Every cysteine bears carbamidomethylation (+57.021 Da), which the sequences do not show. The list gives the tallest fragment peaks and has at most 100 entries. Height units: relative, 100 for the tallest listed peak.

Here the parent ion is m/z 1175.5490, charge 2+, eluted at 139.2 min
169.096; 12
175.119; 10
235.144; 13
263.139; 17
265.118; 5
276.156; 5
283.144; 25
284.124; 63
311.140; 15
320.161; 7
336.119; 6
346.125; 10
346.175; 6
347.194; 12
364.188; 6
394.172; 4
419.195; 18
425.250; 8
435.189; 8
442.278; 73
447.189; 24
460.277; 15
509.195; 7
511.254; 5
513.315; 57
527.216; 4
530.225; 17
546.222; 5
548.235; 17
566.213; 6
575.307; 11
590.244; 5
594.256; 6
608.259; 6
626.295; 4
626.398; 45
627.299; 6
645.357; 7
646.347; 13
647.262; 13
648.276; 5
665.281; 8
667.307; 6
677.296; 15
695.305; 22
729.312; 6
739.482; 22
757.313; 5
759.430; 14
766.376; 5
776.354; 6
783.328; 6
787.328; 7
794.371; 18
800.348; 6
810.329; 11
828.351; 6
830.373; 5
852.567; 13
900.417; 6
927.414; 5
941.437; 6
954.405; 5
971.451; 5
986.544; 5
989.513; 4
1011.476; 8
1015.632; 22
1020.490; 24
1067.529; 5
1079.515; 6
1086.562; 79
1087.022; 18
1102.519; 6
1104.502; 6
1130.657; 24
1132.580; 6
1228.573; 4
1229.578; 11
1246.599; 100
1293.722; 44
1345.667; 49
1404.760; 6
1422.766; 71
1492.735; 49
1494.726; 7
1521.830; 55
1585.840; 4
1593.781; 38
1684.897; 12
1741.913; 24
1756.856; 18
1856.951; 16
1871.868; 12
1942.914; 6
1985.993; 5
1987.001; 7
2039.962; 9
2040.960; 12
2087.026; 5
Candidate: FYPADYTFVCPTELADLAEK
Confidence: confident, 99%
Mods: only the fixed ones
Elemental formula: C109H156N22O34S
Share of listed intensity explained: 44%
Cleavages seen: 16 of 19
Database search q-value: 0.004
Protein match: Alkyl hydroperoxide reductase C (ahpC1, O66779)
Neutral mass: 2349.083 Da
Cleavage: one end was not made by the enzyme
Order not fixed by the main ion series: F1-Y2, T12-E13, E19-K20
What each peak is:
1246.599  y11
1086.562  y10
284.124  int PAD
1492.735  y13
1345.667  y12
1593.781  y14
283.144  a2
447.189  int YPAD
1020.490  y18^2+
695.305  int PADYTF
1756.856  y15
548.235  int PADYT
311.140  b2
460.277  y4
759.430  y7
646.347  y6
1871.868  y16
347.194  y3
2040.960  y18 13C
1229.578  y11-17
575.307  y5
2039.962  y18
1011.476  y18-18^2+
1104.502  b9
627.299  int PTELAD
594.256  b5
1942.914  y17
757.313  b6
276.156  y2
511.254  int YTFV
527.216  int DYTF
1228.573  y11-18
989.513  y9

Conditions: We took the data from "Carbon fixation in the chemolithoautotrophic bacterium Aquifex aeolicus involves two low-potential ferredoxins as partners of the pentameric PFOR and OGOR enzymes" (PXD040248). Material from Aquifex aeolicus was analysed. Recorded for this sample: strain: VF5; material: cells; medium: SME mineral medium with H2/CO2 and thiosulfate; time: late exponential phase; extract: soluble fraction. The proteins had been digested by trypsin. Instrument: Q Exactive (fragmentation by HCD).